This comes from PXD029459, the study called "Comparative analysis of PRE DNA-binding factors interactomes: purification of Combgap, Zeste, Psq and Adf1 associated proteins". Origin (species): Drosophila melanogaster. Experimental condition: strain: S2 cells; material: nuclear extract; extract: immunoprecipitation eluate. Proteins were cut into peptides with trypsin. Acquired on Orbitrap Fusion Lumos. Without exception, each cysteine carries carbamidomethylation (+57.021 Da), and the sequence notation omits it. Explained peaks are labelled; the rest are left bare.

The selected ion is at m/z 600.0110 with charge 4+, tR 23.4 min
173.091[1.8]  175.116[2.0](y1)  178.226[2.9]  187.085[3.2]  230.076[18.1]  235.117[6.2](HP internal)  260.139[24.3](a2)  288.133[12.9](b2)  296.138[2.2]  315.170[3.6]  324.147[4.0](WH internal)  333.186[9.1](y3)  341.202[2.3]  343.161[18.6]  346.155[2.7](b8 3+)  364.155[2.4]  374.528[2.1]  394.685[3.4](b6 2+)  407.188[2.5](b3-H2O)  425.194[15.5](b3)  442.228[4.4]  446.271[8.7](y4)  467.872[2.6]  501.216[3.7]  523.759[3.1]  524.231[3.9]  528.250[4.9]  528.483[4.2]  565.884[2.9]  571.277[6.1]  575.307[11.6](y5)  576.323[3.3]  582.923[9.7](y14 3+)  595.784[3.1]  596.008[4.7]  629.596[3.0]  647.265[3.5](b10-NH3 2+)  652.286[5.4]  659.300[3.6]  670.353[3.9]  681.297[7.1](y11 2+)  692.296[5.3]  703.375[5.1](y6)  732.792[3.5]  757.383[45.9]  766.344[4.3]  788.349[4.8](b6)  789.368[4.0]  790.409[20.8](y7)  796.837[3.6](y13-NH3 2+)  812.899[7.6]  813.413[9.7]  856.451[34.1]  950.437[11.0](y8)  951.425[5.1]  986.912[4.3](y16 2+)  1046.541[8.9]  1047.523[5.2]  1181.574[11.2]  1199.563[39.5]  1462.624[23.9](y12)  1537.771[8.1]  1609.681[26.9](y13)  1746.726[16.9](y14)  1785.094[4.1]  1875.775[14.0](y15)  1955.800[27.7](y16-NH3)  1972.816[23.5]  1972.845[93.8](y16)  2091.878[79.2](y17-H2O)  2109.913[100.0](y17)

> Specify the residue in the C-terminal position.
R, that is, arginine.

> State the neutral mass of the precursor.
2396.015 Da, i.e. (m/z − 1.00728) × 4.

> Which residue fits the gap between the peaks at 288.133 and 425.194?
The spacing of 137.061 matches histidine (H), whose residue mass is 137.059.

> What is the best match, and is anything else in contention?
TWHPEHFTCNHCSQELGTR (very high)

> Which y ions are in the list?
y1, y3, y4, y5, y6, y7, y8, y11, y12, y13, y14, y15, y16 and y17.

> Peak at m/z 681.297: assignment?
m/z 681.297 is due to y11 2+, that is, the last 11 residues (CNHCSQELGTR), charge 2+.

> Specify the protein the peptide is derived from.
Paxillin (Pax, Q9BPQ9), residues 366 to 384; the same sequence is also encoded elsewhere (other genes: 1).

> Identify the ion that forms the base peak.
mz=2109.913; ion=y17; description=the last 17 residues (HPEHFTCNHCSQELGTR), charge 1+